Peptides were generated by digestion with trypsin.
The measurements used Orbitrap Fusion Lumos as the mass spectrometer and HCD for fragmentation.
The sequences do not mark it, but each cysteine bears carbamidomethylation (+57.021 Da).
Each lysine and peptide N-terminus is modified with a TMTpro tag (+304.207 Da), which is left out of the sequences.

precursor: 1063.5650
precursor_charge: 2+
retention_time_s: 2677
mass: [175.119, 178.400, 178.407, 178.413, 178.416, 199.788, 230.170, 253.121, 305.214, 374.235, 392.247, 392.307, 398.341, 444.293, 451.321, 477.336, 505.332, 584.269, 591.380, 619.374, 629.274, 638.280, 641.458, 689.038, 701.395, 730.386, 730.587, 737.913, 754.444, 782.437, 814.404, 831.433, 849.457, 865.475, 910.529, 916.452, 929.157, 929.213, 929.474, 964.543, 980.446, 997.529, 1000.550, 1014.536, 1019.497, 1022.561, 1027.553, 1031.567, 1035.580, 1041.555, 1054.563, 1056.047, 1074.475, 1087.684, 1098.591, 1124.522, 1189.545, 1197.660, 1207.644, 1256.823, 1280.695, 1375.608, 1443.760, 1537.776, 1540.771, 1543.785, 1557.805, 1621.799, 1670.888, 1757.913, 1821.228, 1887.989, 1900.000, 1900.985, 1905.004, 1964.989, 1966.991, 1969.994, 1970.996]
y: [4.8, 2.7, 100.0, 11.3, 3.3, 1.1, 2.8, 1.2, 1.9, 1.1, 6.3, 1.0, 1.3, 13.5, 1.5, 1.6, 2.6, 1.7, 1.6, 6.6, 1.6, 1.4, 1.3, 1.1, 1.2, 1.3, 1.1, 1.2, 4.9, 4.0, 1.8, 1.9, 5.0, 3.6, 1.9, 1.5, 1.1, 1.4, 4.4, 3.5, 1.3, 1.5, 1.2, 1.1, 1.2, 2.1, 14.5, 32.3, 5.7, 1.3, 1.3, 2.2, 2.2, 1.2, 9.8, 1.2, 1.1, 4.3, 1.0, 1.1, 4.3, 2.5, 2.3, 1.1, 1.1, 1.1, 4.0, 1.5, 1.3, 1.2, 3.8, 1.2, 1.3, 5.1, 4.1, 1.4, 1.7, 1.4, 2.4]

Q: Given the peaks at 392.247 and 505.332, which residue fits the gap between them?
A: The gap amounts to 113.085; the matching residue is leucine or isoleucine (L/I) at residue mass 113.084.

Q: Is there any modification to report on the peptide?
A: Yes, specifically oxidation on M5.

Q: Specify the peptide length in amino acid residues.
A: Residue count: 17.

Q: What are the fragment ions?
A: y_1 at 175.119; y_4 at 444.293; y_7 at 730.386; y_8 at 831.433; y_10 at 1027.553; y_11 at 1098.591; y_12 at 1197.660; y_15 at 1621.799; b_1 at 392.247; b_2 at 505.332; b_3 at 619.374; b_4 at 782.437; b_5 at 929.474; y_8-NH3 at 814.404; y_13-CH4SO at 1280.695; y_14-CH4SO at 1443.760; y_15-CH4SO at 1557.805; y_16-CH4SO at 1670.888; b_5-CH4SO at 865.475; b_6-CH4SO at 964.543; b_7-CH4SO at 1035.580; a_2 at 477.336; a_3 at 591.380; a_4 at 754.444; precursor-CH4SO++ at 1031.567; precursor-H2O++ at 1054.563; int(PVTGND) at 584.269; whole tag at 305.214

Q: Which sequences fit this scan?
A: SINYM(ox)VAPVTGNDVGIR
Certainty: 99%